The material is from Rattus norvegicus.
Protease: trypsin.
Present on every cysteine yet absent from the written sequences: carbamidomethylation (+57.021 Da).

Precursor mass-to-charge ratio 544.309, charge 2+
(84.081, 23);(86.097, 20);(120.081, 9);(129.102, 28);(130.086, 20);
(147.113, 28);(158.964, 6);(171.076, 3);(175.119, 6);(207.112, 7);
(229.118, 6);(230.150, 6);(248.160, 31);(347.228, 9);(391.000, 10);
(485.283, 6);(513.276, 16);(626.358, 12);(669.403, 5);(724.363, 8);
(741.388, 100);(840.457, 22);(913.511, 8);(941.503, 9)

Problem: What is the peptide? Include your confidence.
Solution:
1) RENIIDVTK (99%)

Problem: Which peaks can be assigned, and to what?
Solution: 147.113 (y1+), 248.160 (y2+), 347.228 (y3+), 513.276 (b4+), 626.358 (b5+), 741.388 (b6+), 840.457 (b7+), 941.503 (b8+), 129.102 (y1-H2O+), 130.086 (y1-NH3+), 230.150 (y2-H2O+), 724.363 (b6-NH3+), 485.283 (a4+), 913.511 (a8+), 229.118 (int(ID)), 84.081 (K-NH3 immonium), 86.097 (L/I immonium)